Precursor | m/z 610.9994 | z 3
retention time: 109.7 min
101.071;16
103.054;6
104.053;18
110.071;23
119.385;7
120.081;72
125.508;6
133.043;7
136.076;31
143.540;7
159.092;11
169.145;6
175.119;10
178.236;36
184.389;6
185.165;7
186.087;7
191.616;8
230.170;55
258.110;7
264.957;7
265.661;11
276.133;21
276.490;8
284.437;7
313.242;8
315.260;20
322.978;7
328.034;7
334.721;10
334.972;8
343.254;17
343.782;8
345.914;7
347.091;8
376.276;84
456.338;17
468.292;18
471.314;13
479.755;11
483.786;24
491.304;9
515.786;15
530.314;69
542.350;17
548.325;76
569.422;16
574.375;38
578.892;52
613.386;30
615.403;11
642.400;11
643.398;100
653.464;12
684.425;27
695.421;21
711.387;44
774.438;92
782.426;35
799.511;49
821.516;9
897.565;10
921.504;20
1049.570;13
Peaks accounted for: 376.276 y1 +K(tmt), 491.304 y2 +D, 548.325 y3 +G, 711.387 y4 +Y, 782.426 y5 +A, 530.314 b3 +(tmt)-TAQ, 643.398 b4 +I, 774.438 b5 +M, 921.504 b6 +F, 1049.570 b7 +Q, 265.661 y3-H2O^2, 615.403 a4, 276.133 int(FQ), 101.071 Imm-Q, 104.053 Imm-M, 120.081 Imm-F, 136.076 Imm-Y, 230.170 intact tag
Peptide: (tmt)-TAQIMFQAYGDK(tmt) (near certain, 99%)
Modified residues: a TMT 6/10/11-plex tag on the N-terminus and a TMT 6/10/11-plex tag on K12
Chemical formula: C77[13C]8H133N17[15N]2O23S
Backbone bonds with an ion: 9 of 11
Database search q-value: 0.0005
From protein: Acetyl-CoA carboxylase 1 (ACACA, A0ABI8ACI9)
Observed mass: 1829.976 Da

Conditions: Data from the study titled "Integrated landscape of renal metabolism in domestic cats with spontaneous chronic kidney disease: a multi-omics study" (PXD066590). Source species: Felis catus. Sample conditions: material: kidney medulla. Digestion: trypsin. Source instrument: Orbitrap Fusion Lumos.